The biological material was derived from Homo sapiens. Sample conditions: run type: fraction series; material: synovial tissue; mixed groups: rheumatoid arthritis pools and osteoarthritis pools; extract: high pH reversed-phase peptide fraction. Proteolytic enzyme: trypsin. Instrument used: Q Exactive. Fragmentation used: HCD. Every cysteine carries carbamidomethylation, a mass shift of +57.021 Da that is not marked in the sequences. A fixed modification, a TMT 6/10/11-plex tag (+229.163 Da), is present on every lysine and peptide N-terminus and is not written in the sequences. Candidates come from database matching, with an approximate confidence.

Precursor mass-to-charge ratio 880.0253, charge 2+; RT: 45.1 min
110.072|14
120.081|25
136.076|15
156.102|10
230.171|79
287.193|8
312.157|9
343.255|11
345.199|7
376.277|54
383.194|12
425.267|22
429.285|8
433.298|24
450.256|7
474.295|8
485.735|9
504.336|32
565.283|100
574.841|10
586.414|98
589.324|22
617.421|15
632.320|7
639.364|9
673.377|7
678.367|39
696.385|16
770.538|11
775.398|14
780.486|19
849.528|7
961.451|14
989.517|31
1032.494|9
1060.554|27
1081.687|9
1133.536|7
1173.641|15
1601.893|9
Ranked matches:
  GYDLPVDAIPIK (confident, 99%)
Mods: only the fixed ones
Monoisotopic mass: 1758.0333 Da
Bond coverage: 8 of 11
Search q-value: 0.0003
Source protein: Nebulin (NEB, P20929)
Location: 2526-2537
Species: Homo sapiens
Precursor neutral mass: 1758.036 Da
Residues the ladder does not order: P5-D7, P10-I11
Labelled peaks: 376.277 is y(1); 586.414 is y(3); 770.538 is y(5); 1081.687 is y(8); 287.193 is b(1); 450.256 is b(2); 565.283 is b(3); 678.367 is b(4); 989.517 is b(7); 1060.554 is b(8); 1173.641 is b(9); 312.157 is int(PVD); 383.194 is int(PVDA); 136.076 is imm. Y; 230.171 is whole tag